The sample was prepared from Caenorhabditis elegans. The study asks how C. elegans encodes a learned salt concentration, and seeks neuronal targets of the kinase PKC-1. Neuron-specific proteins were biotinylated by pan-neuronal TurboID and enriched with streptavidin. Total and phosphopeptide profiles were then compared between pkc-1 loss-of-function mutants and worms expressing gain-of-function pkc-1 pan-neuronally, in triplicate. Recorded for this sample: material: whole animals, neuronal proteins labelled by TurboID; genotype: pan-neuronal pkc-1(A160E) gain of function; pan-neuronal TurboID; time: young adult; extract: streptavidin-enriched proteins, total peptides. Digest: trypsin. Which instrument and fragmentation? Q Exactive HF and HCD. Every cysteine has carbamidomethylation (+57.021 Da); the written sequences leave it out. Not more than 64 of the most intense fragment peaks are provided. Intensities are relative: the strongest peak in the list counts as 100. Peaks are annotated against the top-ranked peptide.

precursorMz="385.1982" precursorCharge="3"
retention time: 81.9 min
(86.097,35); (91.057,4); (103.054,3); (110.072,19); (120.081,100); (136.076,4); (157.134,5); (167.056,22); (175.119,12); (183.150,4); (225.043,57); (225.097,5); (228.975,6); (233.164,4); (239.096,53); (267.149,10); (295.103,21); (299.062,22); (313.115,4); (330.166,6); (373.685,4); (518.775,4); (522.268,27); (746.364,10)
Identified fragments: y1 +R at 175.12, y4 +PSY at 522.27, y5++ +H at 330.17, y6 +S at 746.36, y6++ at 373.69, a2 at 267.15, internal SH at 225.10, imm L/I at 86.10, imm H at 110.07, imm F at 120.08, imm Y at 136.08
Candidate peptides:
* FFISHPSYR | 99%
PTMs: none | Chemical formula: C56H76N14O13 | Calculated mass: 1152.5716 Da | Precursor mass error: +1.0 ppm | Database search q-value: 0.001 | Observed mass: 1152.573 Da | Order not shown by the fragments: F1-I3, P6-Y8